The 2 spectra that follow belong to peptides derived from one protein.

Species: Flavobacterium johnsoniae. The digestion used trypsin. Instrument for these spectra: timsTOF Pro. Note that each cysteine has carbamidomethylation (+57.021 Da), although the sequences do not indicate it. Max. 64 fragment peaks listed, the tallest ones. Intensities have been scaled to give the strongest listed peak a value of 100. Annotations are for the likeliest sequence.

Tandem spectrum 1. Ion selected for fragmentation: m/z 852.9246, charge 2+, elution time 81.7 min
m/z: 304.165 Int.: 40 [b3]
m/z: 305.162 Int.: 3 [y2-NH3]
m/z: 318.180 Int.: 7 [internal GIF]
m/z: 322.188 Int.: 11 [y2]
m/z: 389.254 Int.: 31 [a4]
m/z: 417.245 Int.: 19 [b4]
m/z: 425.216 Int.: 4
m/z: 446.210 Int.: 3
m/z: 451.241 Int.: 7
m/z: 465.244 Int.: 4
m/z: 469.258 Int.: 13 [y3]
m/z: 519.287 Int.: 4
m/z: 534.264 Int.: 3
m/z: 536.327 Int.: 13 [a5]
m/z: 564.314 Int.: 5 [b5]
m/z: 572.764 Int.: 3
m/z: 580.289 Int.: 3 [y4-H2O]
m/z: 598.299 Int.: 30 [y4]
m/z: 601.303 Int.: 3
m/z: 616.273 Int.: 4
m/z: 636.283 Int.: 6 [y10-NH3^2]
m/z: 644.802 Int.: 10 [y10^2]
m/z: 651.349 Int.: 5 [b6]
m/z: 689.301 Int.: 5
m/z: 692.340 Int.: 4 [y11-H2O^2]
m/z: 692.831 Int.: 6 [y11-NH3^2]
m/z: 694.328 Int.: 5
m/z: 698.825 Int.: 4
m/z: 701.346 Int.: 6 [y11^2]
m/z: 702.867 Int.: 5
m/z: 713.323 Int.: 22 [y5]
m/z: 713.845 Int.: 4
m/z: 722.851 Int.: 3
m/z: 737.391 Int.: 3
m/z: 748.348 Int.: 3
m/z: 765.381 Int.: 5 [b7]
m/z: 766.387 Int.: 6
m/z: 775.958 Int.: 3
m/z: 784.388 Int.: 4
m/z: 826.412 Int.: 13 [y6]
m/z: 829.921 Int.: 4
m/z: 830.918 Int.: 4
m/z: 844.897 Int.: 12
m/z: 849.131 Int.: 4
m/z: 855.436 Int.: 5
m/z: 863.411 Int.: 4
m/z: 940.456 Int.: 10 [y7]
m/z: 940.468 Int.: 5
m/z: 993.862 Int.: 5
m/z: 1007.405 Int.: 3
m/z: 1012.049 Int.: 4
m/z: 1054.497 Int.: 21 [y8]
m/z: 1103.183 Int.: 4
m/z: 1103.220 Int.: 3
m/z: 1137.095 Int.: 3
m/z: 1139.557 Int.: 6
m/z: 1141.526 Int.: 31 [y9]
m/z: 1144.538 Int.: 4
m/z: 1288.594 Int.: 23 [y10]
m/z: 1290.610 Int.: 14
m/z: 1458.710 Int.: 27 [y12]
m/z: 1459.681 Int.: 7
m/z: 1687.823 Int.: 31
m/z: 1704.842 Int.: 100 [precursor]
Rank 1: FVGIFSNNLDEFFR
Certainty: 0.99
Competing matches: n/a

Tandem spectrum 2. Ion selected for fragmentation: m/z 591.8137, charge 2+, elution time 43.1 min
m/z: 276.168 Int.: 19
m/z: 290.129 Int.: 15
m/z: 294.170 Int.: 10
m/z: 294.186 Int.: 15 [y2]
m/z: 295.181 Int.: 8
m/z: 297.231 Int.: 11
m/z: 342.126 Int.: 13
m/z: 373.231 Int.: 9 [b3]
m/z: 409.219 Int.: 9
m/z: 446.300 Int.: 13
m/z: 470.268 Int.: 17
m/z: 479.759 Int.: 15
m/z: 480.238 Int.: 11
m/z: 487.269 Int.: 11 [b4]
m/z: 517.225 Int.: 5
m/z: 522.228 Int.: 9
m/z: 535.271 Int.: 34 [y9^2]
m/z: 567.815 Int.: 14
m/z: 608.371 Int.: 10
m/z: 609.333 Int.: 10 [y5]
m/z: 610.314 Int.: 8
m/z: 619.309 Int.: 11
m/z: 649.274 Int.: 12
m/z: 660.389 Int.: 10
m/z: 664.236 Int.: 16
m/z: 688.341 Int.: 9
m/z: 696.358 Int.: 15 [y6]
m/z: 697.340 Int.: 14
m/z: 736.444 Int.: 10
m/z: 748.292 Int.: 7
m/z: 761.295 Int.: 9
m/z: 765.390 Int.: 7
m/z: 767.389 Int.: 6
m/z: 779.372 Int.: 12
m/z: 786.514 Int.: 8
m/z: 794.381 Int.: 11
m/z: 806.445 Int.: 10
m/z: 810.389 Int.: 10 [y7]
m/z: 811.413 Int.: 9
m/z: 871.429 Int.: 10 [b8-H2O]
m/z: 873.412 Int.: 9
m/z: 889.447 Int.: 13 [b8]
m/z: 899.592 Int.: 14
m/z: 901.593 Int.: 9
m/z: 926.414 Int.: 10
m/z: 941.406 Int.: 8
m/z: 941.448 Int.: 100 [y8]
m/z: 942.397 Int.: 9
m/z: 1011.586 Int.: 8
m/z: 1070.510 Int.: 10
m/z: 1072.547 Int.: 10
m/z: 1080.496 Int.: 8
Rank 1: LKMNSLSDFK
Certainty: 0.99
Competing matches: n/a

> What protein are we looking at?
Polyphosphate kinase (ppk, A0A1M5IBI1).

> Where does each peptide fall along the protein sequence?
FVGIFSNNLDEFFR (37-50), LKMNSLSDFK (531-540).

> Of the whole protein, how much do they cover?
A total of 24 of 692 residues (3%).